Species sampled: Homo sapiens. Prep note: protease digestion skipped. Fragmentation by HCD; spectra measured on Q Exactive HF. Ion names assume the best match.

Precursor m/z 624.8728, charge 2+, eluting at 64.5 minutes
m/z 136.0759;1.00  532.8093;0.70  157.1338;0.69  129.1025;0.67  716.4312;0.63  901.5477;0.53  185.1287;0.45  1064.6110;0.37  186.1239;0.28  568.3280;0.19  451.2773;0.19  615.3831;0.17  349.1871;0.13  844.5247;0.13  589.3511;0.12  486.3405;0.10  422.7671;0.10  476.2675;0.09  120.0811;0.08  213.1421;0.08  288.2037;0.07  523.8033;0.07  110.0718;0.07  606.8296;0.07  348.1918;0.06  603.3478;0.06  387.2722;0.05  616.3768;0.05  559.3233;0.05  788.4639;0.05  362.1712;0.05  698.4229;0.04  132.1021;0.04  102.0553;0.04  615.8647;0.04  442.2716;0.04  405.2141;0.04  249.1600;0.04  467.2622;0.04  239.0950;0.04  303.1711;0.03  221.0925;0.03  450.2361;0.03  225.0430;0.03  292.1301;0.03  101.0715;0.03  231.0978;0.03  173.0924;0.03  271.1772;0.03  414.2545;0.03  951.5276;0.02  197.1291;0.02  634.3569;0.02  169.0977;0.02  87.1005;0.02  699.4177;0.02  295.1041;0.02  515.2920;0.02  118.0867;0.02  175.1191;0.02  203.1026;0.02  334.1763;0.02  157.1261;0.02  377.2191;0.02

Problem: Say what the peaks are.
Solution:
132.1021,y1 +L
288.2037,y2 +R
387.2722,y3 +V
486.3405,y4 +V
615.3831,y5 +E
716.4312,y6 +T
844.5247,y7 +K
422.7671,y7 2+
901.5477,y8 +G
451.2773,y8 2+
1064.6110,y9 +Y
532.8093,y9 2+
589.3511,y10 2+ +L
185.1287,b2 +AL
348.1918,b3 +Y
405.2141,b4 +G
634.3569,b6 +KT
559.3233,b10 2+
271.1772,y2-NH3
698.4229,y6-H2O
414.2545,y7-NH3 2+
442.2716,y8-H2O 2+
523.8033,y9-H2O 2+
157.1338,a2
377.2191,a4
615.8647,p-H2O 2+
186.1239,int(GK)
203.1026,int(TE-CO)
221.0925,int(YG)
231.0978,int(TE)
334.1763,int(LYG)
349.1871,int(YGK)
450.2361,int(YGKT)
102.0553,imm E
136.0759,imm Y

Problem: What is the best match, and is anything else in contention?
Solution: ALYGKTEVVRL (almost certain, 99%)

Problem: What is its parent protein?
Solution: Caskin-2 (CASKIN2, Q8WXE0), residues 229 to 239.

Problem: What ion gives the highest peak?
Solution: The ion imm Y accounts for m/z 136.0759: the immonium ion of tyrosine.